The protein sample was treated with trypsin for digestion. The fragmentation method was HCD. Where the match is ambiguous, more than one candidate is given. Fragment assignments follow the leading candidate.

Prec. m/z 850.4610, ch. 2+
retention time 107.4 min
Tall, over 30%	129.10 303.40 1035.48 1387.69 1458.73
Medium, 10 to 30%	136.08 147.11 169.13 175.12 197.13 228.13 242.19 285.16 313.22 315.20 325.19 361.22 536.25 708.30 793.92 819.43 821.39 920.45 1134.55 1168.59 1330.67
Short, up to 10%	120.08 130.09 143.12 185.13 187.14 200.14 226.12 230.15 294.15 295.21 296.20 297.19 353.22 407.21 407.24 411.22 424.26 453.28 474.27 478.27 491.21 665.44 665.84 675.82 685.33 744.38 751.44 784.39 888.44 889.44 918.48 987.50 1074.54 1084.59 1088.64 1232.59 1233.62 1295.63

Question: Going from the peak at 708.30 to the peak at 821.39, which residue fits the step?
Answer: The gap equals 113.09 and corresponds to leucine or isoleucine (L/I), which has a residue mass of 113.08.

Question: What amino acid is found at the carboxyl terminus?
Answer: Arginine, R.

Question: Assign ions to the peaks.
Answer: 1458.73 -> y14, 1035.48 -> y9, 1387.69 -> y13, 1134.55 -> y10, 1330.67 -> y12, 242.19 -> b2, 175.12 -> y1, 821.39 -> y7, 708.30 -> y6, 920.45 -> y8, 793.92 -> y15++, 169.13 -> internal PV-CO, 536.25 -> y4, 197.13 -> internal PV, 313.22 -> b3, 325.19 -> internal AGPV, 296.20 -> b3-NH3, 407.21 -> y3, 295.21 -> b3-H2O, 1233.62 -> y11, 665.44 -> b7, 226.12 -> internal AGP, 411.22 -> internal PVVD, 353.22 -> b4-NH3, 665.84 -> y12++, 200.14 -> internal KA

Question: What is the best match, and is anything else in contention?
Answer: IKAGPVVDVLGDEMTR
Match probability: 0.99

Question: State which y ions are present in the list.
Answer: y1, y3, y4, y6, y7, y8, y9, y10, y11, y12, y13, y14 and y15.

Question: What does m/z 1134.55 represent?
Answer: The ion y10 gives the peak at m/z 1134.55; it corresponds to the last 10 residues (VDVLGDEMTR), charge 1+.